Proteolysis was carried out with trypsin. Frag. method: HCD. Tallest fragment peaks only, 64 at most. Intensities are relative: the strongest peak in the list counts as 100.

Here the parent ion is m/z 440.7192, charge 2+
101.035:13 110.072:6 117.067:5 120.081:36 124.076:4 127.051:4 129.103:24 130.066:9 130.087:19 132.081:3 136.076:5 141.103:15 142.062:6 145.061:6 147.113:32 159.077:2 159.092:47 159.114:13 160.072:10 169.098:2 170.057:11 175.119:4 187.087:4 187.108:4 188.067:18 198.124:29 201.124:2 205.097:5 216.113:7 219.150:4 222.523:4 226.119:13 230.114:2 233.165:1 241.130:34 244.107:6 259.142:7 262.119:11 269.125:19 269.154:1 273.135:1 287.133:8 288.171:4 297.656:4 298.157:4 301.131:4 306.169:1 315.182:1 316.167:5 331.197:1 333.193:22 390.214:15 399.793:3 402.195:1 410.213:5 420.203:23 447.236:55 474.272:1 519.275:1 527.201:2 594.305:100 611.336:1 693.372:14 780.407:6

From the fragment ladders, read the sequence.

Charge 2+ and m/z 440.7192 put the neutral mass of the precursor at 879.424 Da.

y ions: C-terminus first, starting mass water plus a proton (19.018):
y1 147.113: +128.095 = K
y2 333.193: +186.080 = W
y3 390.214: +57.021 = G
y4 447.236: +57.022 = G
y5 594.305: +147.069 = F
y6 693.372: +99.067 = V
y7 780.407: +87.035 = S
MH+ - last y ion: 100.02 = G with the terminal +43.01

b ions in order from the N-terminus, measured from a proton (1.007):
b1 101.035: +100.028 = G with the terminal +43.01
b2 188.067: +87.032 = S
b3 287.133: +99.066 = V

[Carbamyl]-GSVFGGWK is the matched peptide, and its calculated mass is 879.424 Da.

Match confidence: 0.99
Peaks accounted for: b_1 at 101.035; imm F at 120.081; y_1-H2O at 129.103; y_1-NH3 at 130.087; y_1 at 147.113; imm W at 159.092; internal SV-CO at 159.114; a_2 at 160.072; internal SV-H2O at 169.098; b_2-H2O at 170.057; internal SV at 187.108; b_2 at 188.067; internal FG at 205.097; internal GW-CO at 216.113; internal GW at 244.107; a_3 at 259.142; internal FGG at 262.119; b_3-H2O at 269.125; b_3 at 287.133; y_5++ at 297.656; internal GGW at 301.131; y_2-H2O at 315.182; y_2-NH3 at 316.167; y_2 at 333.193; y_3 at 390.214; y_4 at 447.236; y_5 at 594.305; y_6 at 693.372; y_7 at 780.407